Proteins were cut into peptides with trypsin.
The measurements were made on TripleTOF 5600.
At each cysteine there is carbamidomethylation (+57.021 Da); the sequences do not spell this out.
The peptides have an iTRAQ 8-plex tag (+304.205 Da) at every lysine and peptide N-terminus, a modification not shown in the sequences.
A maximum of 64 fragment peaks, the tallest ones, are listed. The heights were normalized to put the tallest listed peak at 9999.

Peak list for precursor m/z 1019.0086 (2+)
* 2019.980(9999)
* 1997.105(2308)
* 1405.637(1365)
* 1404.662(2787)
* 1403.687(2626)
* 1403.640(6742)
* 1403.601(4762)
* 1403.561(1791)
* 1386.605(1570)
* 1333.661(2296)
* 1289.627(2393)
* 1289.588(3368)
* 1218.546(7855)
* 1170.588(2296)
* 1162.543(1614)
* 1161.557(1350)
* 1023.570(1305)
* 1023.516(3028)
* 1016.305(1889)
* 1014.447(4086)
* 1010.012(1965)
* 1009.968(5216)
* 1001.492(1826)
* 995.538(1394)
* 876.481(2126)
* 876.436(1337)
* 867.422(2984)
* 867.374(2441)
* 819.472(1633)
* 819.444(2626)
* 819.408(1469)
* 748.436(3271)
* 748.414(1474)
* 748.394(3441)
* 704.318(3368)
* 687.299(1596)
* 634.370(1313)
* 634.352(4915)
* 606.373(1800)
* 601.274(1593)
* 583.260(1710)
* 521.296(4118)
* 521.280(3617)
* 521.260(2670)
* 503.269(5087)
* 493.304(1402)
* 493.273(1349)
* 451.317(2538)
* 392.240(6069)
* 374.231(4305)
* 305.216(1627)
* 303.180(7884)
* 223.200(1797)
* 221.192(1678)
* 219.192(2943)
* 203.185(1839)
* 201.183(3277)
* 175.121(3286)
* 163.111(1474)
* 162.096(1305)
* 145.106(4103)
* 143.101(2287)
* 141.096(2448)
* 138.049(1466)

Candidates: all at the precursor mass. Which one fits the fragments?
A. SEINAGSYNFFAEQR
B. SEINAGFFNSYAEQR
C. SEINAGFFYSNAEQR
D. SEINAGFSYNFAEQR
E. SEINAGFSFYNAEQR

SEINAGFFYSNAEQR, labeled C.

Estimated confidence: 0.99
Marked peaks:
303.180 y2
1218.546 y10
1403.640 y12
392.240 b1
503.269 b2-H2O
1014.447 y8
521.280 b2
704.318 y6
1289.588 y11
175.121 y1
1023.516 b7
819.444 b5
1403.687 b10-NH3
867.374 y7
1170.588 b8
1333.661 b9
876.481 b6
1010.012 precursor-H2O 2+
606.373 a3
687.299 y6-NH3
601.274 y10-NH3 2+
1386.605 y12-NH3
748.414 b4
995.538 a7
634.370 b3